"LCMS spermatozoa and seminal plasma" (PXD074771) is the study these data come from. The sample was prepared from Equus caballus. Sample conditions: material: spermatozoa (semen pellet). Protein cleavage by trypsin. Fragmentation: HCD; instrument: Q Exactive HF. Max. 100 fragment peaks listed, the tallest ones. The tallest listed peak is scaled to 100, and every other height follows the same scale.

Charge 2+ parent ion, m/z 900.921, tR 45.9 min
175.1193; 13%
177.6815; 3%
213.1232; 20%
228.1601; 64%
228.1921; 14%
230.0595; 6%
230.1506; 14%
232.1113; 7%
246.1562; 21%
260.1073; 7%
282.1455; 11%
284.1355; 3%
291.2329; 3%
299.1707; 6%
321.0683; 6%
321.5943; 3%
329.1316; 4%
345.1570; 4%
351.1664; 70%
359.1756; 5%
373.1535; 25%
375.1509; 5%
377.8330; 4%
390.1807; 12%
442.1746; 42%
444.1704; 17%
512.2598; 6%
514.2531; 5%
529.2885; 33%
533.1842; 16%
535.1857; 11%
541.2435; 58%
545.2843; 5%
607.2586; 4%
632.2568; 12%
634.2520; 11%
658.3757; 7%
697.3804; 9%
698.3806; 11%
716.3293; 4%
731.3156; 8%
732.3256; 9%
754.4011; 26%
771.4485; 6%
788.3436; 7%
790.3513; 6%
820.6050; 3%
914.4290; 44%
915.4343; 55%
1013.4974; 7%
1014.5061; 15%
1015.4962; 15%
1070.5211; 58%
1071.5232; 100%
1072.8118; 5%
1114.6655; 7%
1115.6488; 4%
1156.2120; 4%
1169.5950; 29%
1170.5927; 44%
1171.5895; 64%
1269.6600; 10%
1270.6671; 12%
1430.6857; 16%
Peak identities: {"175.1193": "y1", "213.1232": "b2", "246.1562": "y2", "345.1570": "a3", "359.1756": "C(+57.02)VV internal", "373.1535": "b3", "512.2598": "y4-NH3", "529.2885": "y4", "533.1842": "b4", "632.2568": "b5", "697.3804": "y6", "731.3156": "b6", "754.4011": "y7", "788.3436": "b7", "914.4290": "y8", "1013.4974": "y9", "1070.5211": "y10", "1169.5950": "y11"}
Proposed sequence: (+27.99)-LAC(+57.02)C(+57.02)VVGVC(+57.02)GPAPWAR [85%]; else none of these [15%]
Modified residues: formylation on the N-terminus, carbamidomethylation on C3, carbamidomethylation on C4 and carbamidomethylation on C9; Elemental formula: C77H121N23O21S3; Theoretical neutral mass: 1799.8270 Da; Intensity explained: 30%; Cleavages seen: 12 of 15; Protein: Superoxide dismutase [Cu-Zn] (SOD3, A0A9L0SUY6); Position in protein: 261-276; Observed mass: 1799.827 Da